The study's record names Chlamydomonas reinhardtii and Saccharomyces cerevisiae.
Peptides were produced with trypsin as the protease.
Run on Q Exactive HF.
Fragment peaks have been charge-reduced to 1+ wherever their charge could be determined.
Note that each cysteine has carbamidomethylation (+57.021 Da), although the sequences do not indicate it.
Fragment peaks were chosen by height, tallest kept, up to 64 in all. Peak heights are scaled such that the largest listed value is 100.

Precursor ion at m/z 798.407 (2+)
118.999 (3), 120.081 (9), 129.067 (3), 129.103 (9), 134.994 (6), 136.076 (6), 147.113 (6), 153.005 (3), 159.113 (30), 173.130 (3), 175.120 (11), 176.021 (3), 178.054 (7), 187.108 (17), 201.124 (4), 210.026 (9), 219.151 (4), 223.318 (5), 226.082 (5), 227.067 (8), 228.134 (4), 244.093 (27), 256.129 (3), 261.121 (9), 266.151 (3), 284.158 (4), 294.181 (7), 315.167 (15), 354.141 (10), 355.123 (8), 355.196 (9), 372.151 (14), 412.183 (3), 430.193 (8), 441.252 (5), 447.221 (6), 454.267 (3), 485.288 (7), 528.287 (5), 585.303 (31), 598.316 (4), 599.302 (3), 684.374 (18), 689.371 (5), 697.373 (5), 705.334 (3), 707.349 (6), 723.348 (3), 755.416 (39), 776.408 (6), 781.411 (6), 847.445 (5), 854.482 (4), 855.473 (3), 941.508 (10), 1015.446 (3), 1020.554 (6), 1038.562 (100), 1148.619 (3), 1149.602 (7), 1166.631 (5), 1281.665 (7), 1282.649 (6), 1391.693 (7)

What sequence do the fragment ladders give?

The precursor at m/z 798.407, charge 2+, has a neutral mass of 1594.799 Da.

The y series is read from the C-terminus and starts from water plus a proton (19.018):
y1 147.113: +128.095 = K
y2 294.181: +147.068 = F
y3 441.252: +147.071 = F
y4 528.287: +87.035 = S
y5 585.303: +57.016 = G
y6 684.374: +99.071 = V
y7 755.416: +71.042 = A
y8 854.482: +99.066 = V
y9 941.508: +87.026 = S
y10 1038.562: +97.054 = P
y11 1166.631: +128.069 = Q
y12 1281.665: +115.034 = D
Step from the final y ion to the whole peptide (MH+): 314.14 = possibly Q + W (order not shown)

The b ions, taken from the N-terminus, build up from a proton (1.007):
b2 187.108: +186.101 = possibly S + V (order not shown)
b3 315.167: +128.059 = Q
b4 430.193: +115.026 = D

Result: [gap 186.101]QDQPSVAVGSFFK, incomplete where a mass is shown.

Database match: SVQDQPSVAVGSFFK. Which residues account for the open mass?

Gap 186.101 -> SV (186.100)
Total: 1594.799 Da calculated, 1594.799 Da from the precursor.

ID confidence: 0.99
Fragment ions: [(147.113, "y(1) +K"), (294.181, "y(2) +F"), (441.252, "y(3) +F"), (528.287, "y(4) +S"), (585.303, "y(5) +G"), (684.374, "y(6) +V"), (755.416, "y(7) +A"), (854.482, "y(8) +V"), (941.508, "y(9) +S"), (1038.562, "y(10) +P"), (1166.631, "y(11) +Q"), (1281.665, "y(12) +D"), (187.108, "b(2) +SV"), (315.167, "b(3) +Q"), (430.193, "b(4) +D"), (129.103, "y(1)-18"), (1020.554, "y(10)-18"), (1148.619, "y(11)-18"), (1149.602, "y(11)-17"), (1391.693, "y(13)-18"), (412.183, "b(4)-18"), (159.113, "a(2)"), (228.134, "int. VQ"), (244.093, "int. QD"), (372.151, "int. QDQ"), (454.267, "int. PSVAV"), (120.081, "imm(F)")]